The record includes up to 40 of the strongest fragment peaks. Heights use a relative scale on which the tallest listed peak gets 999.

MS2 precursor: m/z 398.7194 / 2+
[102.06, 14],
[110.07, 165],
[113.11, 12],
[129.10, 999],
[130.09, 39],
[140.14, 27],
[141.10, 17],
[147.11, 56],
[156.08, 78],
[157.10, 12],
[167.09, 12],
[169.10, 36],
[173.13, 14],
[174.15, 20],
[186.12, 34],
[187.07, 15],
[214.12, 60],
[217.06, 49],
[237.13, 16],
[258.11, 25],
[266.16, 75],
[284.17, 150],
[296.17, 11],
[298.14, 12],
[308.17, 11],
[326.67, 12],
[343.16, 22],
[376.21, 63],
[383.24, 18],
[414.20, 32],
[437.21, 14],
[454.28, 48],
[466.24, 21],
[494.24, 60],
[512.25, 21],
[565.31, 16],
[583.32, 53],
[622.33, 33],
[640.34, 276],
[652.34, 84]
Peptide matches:
* [+57.0215]-VGEAVHK (0.85)
Elemental formula: C34H57N11O11; From protein: Serpin A12 (SERPINA12, Q8IW75); Species: Homo sapiens
Fragment ions: 147.11 [y1] | 284.17 [y2] | 383.24 [y3] | 454.28 [y4] | 583.32 [y5] | 640.34 [y6] | 157.10 [b1] | 214.12 [b2] | 343.16 [b3] | 414.20 [b4] | 130.09 [y1-NH3] | 266.16 [y2-H2O] | 565.31 [y5-H2O] | 622.33 [y6-H2O] | 129.10 [a1] | 186.12 [a2] | 187.07 [internal-GE] | 237.13 [internal-VH] | 258.11 [internal-GEA] | 308.17 [internal-AVH] | 437.21 [internal-EAVH] | 102.06 [imm. E] | 110.07 [imm. H]

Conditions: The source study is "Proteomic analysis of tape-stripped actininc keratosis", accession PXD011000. Sample species: Homo sapiens. The sample: material: skin stratum corneum (tape strip); clinical group: actinic keratosis lesion. Cleaved with trypsin. Spectra were recorded on Q Exactive using HCD fragmentation.